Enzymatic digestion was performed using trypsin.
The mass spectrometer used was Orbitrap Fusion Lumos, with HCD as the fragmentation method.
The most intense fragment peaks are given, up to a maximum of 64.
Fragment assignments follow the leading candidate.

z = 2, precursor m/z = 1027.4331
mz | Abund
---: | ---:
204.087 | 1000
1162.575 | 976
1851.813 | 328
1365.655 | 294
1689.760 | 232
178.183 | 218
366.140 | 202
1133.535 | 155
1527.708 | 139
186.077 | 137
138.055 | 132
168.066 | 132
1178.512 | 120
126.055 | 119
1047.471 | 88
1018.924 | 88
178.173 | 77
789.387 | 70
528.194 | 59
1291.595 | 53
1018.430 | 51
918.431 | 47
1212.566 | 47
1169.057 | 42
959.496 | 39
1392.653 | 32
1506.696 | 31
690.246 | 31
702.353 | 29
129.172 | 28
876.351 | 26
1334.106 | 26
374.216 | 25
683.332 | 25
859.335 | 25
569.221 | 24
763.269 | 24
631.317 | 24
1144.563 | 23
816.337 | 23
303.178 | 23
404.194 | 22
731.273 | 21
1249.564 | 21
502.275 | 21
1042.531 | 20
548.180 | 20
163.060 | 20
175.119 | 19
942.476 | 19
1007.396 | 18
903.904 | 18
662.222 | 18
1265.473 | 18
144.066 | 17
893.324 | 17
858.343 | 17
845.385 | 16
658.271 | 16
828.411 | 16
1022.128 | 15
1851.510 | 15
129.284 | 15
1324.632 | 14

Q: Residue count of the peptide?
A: It contains 18 residues.

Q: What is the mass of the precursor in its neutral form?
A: 2052.852 Da; that is (m/z − 1.00728) times 2.

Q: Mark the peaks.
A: 175.119 y1 +R | 303.178 y2 +Q | 374.216 y3 +A | 502.275 y4 +Q | 631.317 y5 +E | 702.353 y6 +A | 789.387 y7 +S | 918.431 y8 +E | 1047.471 y9 +E | 1178.512 y10 +M | 1291.595 y11 +L | 1392.653 y12 +T | 1506.696 y13 +N | 903.904 y16++ +GDQ | 548.180 b5 | 662.222 b6 +N | 763.269 b7 +T | 876.351 b8 +L | 1007.396 b9 +M | 1265.473 b11 +EE | 858.343 b8-H2O | 859.335 b8-NH3 | 1018.430 precursor-H2O++ | 1018.924 precursor-NH3++

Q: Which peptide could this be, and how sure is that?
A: SC[+57.0215]GDQNTLMEESAEQAQR [99%]

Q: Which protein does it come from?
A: Dynamin-1 (DNM1, Q05193, Homo sapiens), residues 707 to 724 (not unique: other genes encoding it, 4).

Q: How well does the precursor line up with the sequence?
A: Theory gives m/z 1027.4311; the error is then +1.9 ppm.